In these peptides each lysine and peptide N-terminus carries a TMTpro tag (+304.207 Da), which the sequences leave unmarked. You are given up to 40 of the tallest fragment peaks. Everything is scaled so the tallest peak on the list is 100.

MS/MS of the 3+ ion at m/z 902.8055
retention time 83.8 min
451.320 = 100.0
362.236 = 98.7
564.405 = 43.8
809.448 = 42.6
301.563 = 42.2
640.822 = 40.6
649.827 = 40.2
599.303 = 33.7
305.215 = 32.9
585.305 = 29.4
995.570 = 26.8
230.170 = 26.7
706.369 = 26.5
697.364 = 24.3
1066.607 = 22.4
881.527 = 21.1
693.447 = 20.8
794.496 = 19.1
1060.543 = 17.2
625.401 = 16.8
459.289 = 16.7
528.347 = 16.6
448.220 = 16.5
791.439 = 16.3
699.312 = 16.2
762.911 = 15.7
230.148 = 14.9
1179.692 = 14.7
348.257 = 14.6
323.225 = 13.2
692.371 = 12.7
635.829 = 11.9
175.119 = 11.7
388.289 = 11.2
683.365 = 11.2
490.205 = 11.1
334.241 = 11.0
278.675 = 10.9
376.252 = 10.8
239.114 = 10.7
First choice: GPPPSS[Phospho]PGDHTLLANSTELK (65%); GPPPS[Phospho]SPGDHTLLANSTELK (30%)
Positional isomers that this scan does not fully resolve.
Protein's organism: Mus musculus | Precursor neutral mass: 2705.395 Da
Fragment matches under the best match: int HT 239.114, cleaved tag 305.215, a1 334.241, b1 362.236, y1 451.320, b2 459.289, a3 528.347, y2 564.405, y3 693.447, y4 794.496, b6-H3PO4 809.448, y5 881.527, y6 995.570, y7 1066.607, y8 1179.692

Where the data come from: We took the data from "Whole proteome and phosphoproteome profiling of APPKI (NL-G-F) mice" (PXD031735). In terms of species, the sample is from Mus musculus. The sample: material: brain. Enzyme: trypsin. Instrument = Q Exactive HF; fragmentation = HCD.